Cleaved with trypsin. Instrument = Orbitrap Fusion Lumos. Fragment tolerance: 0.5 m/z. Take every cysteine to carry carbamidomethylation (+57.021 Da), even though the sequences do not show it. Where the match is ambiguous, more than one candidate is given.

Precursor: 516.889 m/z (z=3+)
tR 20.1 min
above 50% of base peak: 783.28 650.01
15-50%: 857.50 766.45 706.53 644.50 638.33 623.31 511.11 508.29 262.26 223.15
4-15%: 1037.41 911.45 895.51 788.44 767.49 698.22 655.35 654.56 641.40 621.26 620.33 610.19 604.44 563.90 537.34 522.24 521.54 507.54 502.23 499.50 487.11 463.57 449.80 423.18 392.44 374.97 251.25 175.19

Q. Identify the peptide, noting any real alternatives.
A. HIGDNTKCDMDSR
Match probability: 99%

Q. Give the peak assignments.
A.
175.19  y1
262.26  y2
508.29  y4
623.31  y5
783.28  y6
392.44  y6++
911.45  y7
563.90  y9++
650.01  y11++
706.53  y12++
251.25  b2
423.18  b4
537.34  b5
638.33  b6
766.45  b7
521.54  b9++
644.50  b11++
620.33  b6-H2O
374.97  b7-H2O++
223.15  a2
511.11  parent-H2O+++
767.49  b7 M+1

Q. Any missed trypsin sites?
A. 1 skipped, after K7.